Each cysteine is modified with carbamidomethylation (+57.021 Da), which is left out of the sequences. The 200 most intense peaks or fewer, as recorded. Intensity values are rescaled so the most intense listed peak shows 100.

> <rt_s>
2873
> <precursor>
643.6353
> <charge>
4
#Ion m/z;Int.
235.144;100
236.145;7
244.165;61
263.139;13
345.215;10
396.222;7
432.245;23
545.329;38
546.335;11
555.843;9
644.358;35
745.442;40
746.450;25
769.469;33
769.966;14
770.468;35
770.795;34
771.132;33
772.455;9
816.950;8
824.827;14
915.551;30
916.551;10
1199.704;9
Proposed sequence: VYSSIKDLKPIKNGLGISILSTPK, 0.90
Modifications: none | Chemical formula: C118H203N29O34 | Monoisotopic mass: 2570.5047 Da | Bonds covered: 11 of 23 | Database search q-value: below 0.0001 | Protein match: Small ribosomal subunit protein uS8 (rpsH, B8H4E8) | Location: 87-110 | Measured neutral mass: 2570.512 Da
Fragment annotation: a2+ at 235.144, y2+ at 244.165, y7+ at 745.442, y5+ at 545.329, y22+++ at 770.468, y15++ at 769.469, y9+ at 915.551, y7+ iso1 at 746.450, y4+ at 432.245, y23+++ at 824.827, y15++ iso1 at 769.966, b2+ at 263.139, y5+ iso1 at 546.335, y9+ iso1 at 916.551, y3+ at 345.215, b14++ at 772.455, y12+ at 1199.704, a2+ iso1 at 236.145

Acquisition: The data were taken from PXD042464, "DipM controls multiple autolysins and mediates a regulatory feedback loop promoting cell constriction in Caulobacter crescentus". Sample origin: Caulobacter vibrioides. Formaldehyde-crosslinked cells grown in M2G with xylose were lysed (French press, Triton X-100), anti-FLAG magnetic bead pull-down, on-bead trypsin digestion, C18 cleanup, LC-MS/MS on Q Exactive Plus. Proteolysis was carried out with trypsin. Acquisition: HCD on Q Exactive Plus.